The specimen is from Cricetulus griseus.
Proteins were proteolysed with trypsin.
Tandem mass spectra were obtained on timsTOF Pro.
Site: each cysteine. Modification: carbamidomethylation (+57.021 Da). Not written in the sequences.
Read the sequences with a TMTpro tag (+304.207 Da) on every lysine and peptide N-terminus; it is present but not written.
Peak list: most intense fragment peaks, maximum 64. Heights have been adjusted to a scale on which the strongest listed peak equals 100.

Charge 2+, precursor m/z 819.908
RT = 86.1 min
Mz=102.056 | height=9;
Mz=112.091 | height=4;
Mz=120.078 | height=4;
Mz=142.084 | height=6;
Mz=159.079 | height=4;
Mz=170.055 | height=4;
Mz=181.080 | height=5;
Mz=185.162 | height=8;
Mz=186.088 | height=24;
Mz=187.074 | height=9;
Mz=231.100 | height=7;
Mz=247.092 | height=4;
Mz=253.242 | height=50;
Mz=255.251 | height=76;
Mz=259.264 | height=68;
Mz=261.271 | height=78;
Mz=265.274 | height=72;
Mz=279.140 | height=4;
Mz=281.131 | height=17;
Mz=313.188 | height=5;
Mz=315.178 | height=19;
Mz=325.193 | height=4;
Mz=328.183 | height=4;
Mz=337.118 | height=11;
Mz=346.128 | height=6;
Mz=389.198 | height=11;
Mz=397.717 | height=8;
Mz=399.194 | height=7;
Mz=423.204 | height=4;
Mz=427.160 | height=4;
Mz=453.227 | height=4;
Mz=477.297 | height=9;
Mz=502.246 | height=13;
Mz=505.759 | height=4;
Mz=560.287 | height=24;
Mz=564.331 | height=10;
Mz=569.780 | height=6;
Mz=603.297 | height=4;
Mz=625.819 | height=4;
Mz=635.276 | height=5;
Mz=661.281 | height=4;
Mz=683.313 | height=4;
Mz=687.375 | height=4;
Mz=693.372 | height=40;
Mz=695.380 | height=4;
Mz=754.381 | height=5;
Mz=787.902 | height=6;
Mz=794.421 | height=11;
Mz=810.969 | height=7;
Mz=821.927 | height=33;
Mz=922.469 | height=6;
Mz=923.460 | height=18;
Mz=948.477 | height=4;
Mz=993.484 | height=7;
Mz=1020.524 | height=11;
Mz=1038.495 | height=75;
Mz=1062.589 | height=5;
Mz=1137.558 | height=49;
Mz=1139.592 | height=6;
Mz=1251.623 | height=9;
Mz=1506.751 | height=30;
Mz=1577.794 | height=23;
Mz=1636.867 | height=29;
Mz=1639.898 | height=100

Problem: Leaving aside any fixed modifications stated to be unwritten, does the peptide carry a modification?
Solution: No, none.

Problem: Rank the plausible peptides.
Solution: TASETEDVIANAN [0.99]

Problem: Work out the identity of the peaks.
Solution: 1038.495: b7, 1137.558: b8, 693.372: b4, 1506.751: b12, 186.088: y2-18, 923.460: b6, 794.421: b5, 564.331: b3, 102.056: immonium E, 187.074: y2-17, 477.297: b2

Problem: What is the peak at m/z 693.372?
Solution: m/z 693.372 is assigned as b4, that is, the first 4 residues (TASE), charge 1+.